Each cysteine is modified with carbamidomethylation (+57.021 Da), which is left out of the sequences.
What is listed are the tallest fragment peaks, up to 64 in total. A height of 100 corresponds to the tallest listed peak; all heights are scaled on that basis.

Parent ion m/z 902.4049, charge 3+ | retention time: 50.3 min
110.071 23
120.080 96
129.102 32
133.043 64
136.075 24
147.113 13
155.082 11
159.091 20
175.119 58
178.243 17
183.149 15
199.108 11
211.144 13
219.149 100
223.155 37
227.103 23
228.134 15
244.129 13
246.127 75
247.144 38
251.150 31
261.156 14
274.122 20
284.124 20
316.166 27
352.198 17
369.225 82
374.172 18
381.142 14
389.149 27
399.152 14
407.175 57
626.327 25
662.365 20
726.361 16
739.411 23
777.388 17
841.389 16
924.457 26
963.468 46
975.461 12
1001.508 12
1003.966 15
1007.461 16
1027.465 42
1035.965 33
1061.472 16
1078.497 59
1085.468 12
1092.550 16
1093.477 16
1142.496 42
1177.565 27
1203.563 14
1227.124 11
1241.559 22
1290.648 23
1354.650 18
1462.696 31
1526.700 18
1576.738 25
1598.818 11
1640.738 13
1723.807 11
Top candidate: FVCIDGPEFNGDLVDWDEM(+15.99)FKR, 99%
Mods: oxidation on M19; Calculated monoisotopic mass: 2704.1938 Da; Precursor mass error: -0.3 ppm; Bond coverage: 14 of 21; Order not fixed by the main ion series: F1-V2, P7-F9, G11-D12, E18-K21
Peaks accounted for:
120.080 imm. F
133.043 imm. C(cam)
159.091 imm. W
175.119 y1
219.149 a2
247.144 b2
284.124 internal GPE
374.172 internal PEF
389.149 internal CID
399.152 internal DGPE
407.175 b3
662.365 y5-CH4SO
726.361 y5
777.388 y6-CH4SO
841.389 y6
963.468 y7-CH4SO
975.461 y16-CH4SO^2
1003.966 y17-CH4SO^2
1007.461 y16^2
1027.465 y7
1035.965 y17^2
1078.497 y8-CH4SO
1093.477 y18^2
1142.496 y8
1177.565 y9-CH4SO
1241.559 y9
1290.648 y10-CH4SO
1354.650 y10
1462.696 y12-CH4SO
1526.700 y12
1576.738 y13-CH4SO
1640.738 y13
1723.807 y14-CH4SO

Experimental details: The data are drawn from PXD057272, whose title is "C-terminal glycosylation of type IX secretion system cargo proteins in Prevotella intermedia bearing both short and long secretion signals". Sampled organism(s): Prevotella intermedia ATCC 25611 = DSM 20706. Anaerobic culture 24 h; membrane, vesicle and culture fluid fractions; partial TFMS deglycosylation; SDS-PAGE into 12 gel segments, in-gel trypsin digestion; nanoLC-MS/MS on Orbitrap Fusion Lumos with FAIMS (-25/-45 V), HCD and targeted CID. Proteolytic enzyme: trypsin. The measurements were made on Orbitrap Fusion Lumos.